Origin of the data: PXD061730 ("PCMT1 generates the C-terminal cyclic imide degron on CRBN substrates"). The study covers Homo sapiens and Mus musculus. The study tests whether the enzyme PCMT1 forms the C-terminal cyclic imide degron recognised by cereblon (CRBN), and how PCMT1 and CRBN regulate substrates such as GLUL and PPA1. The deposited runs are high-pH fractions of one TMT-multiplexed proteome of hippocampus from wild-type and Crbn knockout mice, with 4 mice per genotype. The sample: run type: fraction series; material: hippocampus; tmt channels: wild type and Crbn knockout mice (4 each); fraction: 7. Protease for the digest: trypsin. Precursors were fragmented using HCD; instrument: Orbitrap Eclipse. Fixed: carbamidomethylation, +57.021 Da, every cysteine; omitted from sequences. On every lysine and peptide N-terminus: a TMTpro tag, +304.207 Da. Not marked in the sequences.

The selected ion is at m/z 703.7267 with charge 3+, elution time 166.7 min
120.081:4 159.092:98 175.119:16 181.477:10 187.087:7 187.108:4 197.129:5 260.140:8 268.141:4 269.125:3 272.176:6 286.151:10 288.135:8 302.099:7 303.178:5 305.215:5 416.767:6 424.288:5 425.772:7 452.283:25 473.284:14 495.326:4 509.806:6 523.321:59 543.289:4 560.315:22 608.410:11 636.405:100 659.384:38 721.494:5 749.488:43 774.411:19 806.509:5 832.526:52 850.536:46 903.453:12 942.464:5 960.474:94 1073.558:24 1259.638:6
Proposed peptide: FALITWIGEDVSGLQR - 99%
Precursor error: -0.4 ppm
Share of listed intensity explained: 93%
Backbone bonds with an ion: 14 of 15
Protein match: Coactosin-like protein (Cotl1, Q9CQI6)
Residues: 76-91
Species: Mus musculus
Order taken from the database: G13-L14
Fragment annotation: b3 (636.405), immonium W (159.092), y9 (960.474), b2 (523.321), b5-H2O (832.526), b5 (850.536), b4 (749.488), y6 (659.384), b1 (452.283), y10 (1073.558), y5 (560.315), y7 (774.411), y1 (175.119), y4 (473.284), y8 (903.453), a3 (608.410), y2-NH3 (286.151), int(TW-CO) (260.140), int(TW) (288.135), int(GED) (302.099), y11 (1259.638), a1 (424.288), y9-H2O (942.464), whole tag (305.215), y2 (303.178), a4 (721.494), immonium F (120.081), y5-NH3 (543.289), a2 (495.326), int(VS) (187.108)